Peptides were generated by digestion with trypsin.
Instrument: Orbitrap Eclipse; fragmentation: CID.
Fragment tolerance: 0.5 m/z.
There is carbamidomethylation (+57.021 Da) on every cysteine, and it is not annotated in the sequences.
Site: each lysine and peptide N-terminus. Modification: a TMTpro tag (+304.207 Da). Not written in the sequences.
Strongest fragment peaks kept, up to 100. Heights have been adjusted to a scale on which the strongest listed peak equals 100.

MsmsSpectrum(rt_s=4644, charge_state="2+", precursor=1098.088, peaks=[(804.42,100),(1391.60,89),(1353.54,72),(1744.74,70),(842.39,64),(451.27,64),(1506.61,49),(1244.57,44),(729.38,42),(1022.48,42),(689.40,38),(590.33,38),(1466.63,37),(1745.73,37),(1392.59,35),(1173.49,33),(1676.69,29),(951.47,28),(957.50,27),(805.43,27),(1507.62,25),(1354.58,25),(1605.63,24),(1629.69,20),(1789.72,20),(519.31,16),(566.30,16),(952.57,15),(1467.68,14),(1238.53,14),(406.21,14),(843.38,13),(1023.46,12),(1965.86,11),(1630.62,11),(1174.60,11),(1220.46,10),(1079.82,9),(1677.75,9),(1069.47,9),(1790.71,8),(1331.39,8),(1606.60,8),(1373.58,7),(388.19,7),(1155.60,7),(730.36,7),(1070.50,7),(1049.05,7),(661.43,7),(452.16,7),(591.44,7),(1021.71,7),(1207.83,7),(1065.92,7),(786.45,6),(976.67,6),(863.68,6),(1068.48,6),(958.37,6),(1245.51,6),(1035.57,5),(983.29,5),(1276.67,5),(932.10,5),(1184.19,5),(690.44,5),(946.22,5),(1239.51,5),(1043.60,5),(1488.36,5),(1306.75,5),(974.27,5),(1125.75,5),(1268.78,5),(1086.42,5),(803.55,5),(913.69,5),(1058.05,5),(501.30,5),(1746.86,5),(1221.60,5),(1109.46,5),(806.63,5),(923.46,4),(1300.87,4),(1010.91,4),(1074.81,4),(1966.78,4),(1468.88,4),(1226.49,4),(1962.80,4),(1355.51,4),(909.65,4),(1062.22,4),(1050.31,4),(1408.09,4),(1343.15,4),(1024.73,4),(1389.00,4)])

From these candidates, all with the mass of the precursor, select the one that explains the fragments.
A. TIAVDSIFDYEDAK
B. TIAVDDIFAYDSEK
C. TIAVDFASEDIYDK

Answer C: TIAVDFASEDIYDK.

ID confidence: 0.99
Fragment annotation: b1 406.21; y1 451.27; y1 13C 452.16; b2-18 501.30; b2 519.31; y2 566.30; b3 590.33; b3 13C 591.44; a4 661.43; b4 689.40; b4 13C 690.44; y3 729.38; y3 13C 730.36; b5-18 786.45; b5 804.42; b5 13C 805.43; y4 842.39; y4 13C 843.38; a6 923.46; b6 951.47; b6 13C 952.57; y5 957.50; y5 13C 958.37; b7 1022.48; b7 13C 1023.46; y6-18 1068.48; y6-17 1069.47; y6-17 13C 1070.50; y6 1086.42; b8 1109.46; y7-18 1155.60; y7 1173.49; y7 13C 1174.60; b9-18 1220.46; b9-18 13C 1221.60; y8-18 1226.49; b9 1238.53; b9 13C 1239.51; y8 1244.57; y8 13C 1245.51; b10 1353.54; b10 13C 1354.58; y9-18 1373.58; y9 1391.60; y9 13C 1392.59; b11 1466.63; b11 13C 1467.68; y10 1506.61; y10 13C 1507.62; y11 1605.63; y11 13C 1606.60; b12 1629.69; b12 13C 1630.62; y12 1676.69; y12 13C 1677.75; b13 1744.74; b13 13C 1745.73; y13 1789.72; y13 13C 1790.71